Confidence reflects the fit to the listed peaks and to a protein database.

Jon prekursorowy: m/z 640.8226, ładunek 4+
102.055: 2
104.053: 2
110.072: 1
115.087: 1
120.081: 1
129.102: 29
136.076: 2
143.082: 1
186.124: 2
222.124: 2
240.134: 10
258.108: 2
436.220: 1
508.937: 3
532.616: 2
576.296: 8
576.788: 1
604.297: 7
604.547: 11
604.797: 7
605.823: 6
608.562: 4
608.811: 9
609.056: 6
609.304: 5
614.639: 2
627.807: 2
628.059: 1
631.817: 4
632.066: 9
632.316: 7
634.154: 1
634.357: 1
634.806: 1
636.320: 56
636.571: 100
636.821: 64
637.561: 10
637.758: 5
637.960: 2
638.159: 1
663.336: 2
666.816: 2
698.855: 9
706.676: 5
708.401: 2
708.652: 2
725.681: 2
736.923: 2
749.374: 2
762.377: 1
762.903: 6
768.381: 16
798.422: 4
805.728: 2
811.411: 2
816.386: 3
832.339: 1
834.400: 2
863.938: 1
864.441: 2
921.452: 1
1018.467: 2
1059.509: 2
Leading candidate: EKGKFEDMAKADKARYEREMK
How sure: 99%
Lower-ranked matches: none found
Modified residues: none | Explained intensity: 78% | Source protein: High mobility group protein B1 (HMGB1, P09429) | Observed mass: 2559.261 Da | Order not shown by the fragments: F5-E6, K13-K21
Peak labels: 605.823 [y9 2+] | 663.336 [y10 2+] | 698.855 [y11 2+] | 762.903 [y12 2+] | 508.937 [y12 3+] | 798.422 [y13 2+] | 532.616 [y13 3+] | 863.938 [y14 2+] | 576.296 [y14 3+] | 921.452 [y15 2+] | 614.639 [y15 3+] | 1059.509 [y17 2+] | 706.676 [y17 3+] | 749.374 [y18 3+] | 768.381 [y19 3+] | 608.562 [y20 4+] | 834.400 [b7] | 129.102 [y1-H2O] | 240.134 [b2-H2O] | 816.386 [b7-H2O] | 1018.467 [b9-H2O] | 609.304 [b11-H2O 2+] | 666.816 [b12-H2O 2+] | 102.055 [a1] | 636.320 [p-H2O 4+] | 636.571 [p-NH3 4+] | 186.124 [internal-KG] | 104.053 [imm(M)] | 120.081 [imm(F)] | 136.076 [imm(Y)] | 608.811 [y20 4+ 13C] | 636.821 [p-NH3 4+ 13C] | 864.441 [y14 2+ 13C]

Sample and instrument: The biological source of the sample is Homo sapiens. Sample conditions: strain: K562; material: cytoplasmic fraction; extract: total protein; method: nanoLC-MS/MS Q Exactive Plus, data-dependent; fraction: unfractionated. The peptides come from proteins digested with trypsin. MS2 fragmentation method: HCD.